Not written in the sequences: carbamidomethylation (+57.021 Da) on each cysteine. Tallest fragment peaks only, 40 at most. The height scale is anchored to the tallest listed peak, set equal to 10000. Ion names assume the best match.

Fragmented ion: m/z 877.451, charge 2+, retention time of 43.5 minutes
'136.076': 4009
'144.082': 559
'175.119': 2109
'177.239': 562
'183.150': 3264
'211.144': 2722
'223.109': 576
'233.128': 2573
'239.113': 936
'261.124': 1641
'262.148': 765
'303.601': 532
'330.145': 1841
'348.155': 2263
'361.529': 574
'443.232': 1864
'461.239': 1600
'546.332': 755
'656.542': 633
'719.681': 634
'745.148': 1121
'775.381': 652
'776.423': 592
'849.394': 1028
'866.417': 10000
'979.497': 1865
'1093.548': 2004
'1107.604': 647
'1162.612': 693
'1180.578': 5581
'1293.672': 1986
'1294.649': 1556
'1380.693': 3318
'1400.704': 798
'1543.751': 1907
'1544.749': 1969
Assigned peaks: y1+ +R at 175.12, y2+ +S at 262.15, y7+ at 866.42, y8+ +L at 979.50, y9+ +N at 1093.55, y10+ +S at 1180.58, y11+ +L at 1293.67, y12+ +S at 1380.69, y13+ +Y at 1543.75, b2+ +LP at 211.14, b4+ +YS at 461.24, y7-NH3+ at 849.39, b4-H2O+ at 443.23, a2+ at 183.15, internal PY-CO at 233.13, internal PY at 261.12, internal PYS-H2O at 330.15, internal PYS at 348.16, imm. Y at 136.08, y13+ isotope at 1544.75
Plausible peptides: {"LPYSLSNLPSSFWSR": 0.99}
Elemental formula: C82H120N20O23
Share of listed intensity explained: 82%
Protein's organism: Toxoplasma gondii
Neutral mass: 1752.887 Da
Order taken from the database: L1-P2, P9-W13

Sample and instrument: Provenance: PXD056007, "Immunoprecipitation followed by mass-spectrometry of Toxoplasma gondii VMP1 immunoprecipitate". The sample under study is from Toxoplasma gondii RH. Experimental condition: strain: RH TIR1; material: tachyzoites grown in human foreskin fibroblasts; genotype: VMP1 auxin-inducible degron, HA-tagged; treatment: no auxin (IAA); time: 48 h post-infection; extract: anti-HA immunoprecipitate. Digested with trypsin. Fragmentation by HCD; spectra measured on Q Exactive HF.